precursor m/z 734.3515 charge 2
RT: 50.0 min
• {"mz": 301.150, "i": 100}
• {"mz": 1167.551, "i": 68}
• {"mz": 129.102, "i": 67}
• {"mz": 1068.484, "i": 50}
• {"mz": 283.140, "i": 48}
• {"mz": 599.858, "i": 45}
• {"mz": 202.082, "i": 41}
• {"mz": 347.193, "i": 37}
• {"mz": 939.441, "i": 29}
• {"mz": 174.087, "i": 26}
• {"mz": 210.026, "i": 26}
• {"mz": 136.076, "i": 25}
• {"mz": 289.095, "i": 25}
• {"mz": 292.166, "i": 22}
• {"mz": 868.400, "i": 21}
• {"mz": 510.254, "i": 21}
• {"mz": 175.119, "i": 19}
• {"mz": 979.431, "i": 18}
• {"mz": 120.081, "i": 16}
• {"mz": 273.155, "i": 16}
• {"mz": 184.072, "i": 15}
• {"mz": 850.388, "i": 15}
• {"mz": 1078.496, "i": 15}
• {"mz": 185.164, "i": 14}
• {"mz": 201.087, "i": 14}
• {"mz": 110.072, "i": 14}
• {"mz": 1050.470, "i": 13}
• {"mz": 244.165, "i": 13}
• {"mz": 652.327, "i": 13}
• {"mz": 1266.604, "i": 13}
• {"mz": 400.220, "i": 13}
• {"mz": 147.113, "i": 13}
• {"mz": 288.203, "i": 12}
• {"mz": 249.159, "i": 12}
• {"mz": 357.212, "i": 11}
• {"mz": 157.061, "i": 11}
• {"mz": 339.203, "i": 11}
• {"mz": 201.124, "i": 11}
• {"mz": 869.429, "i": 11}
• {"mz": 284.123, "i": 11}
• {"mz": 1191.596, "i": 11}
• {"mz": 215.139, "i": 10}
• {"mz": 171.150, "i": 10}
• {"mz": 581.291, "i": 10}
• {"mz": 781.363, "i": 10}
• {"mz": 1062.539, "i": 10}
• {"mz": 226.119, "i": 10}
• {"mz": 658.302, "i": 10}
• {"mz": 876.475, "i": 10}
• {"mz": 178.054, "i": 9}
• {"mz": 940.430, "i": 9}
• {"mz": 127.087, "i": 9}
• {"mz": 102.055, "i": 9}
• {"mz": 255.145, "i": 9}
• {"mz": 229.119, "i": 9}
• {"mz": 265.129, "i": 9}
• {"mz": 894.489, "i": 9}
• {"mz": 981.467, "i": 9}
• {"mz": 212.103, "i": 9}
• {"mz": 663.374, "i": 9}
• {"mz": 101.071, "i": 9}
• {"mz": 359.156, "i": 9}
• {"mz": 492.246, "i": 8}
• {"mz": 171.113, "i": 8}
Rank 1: NSVVEASEAAYKEA
Confidence: secure, 99%
Molecular formula: C62H98N16O25; Calculated monoisotopic mass: 1466.6889 Da; Precursor mass error: -0.3 ppm; Share of listed intensity explained: 57%; Source protein: 14-3-3 protein eta (YWHAH, Q04917); Residues: 144-157; Species: Homo sapiens; Observed mass: 1466.688 Da
Annotation: [(102.055, "E immonium"), (136.076, "Y immonium"), (174.087, "a2"), (184.072, "b2-H2O"), (201.087, "y2-H2O"), (201.124, "int VE-CO"), (202.082, "b2"), (229.119, "int VE"), (273.155, "a3"), (283.140, "b3-H2O"), (284.123, "b3-NH3"), (292.166, "int YK"), (301.150, "b3"), (347.193, "y3"), (359.156, "int ASEA"), (400.220, "b4"), (492.246, "y4-H2O"), (510.254, "y4"), (581.291, "y5"), (652.327, "y6"), (781.363, "y7"), (850.388, "y8-H2O"), (868.400, "y8"), (939.441, "y9"), (940.430, "b10-H2O"), (1050.470, "y10-H2O"), (1068.484, "y10"), (1167.551, "y11"), (1266.604, "y12")]

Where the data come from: The sample material stems from Homo sapiens. Recorded for this sample: material: lung tissue; clinical group: lung adenocarcinoma tumor; method: nanoLC-MS/MS, Q Exactive Plus, data-dependent, label-free. Fragmentation | HCD.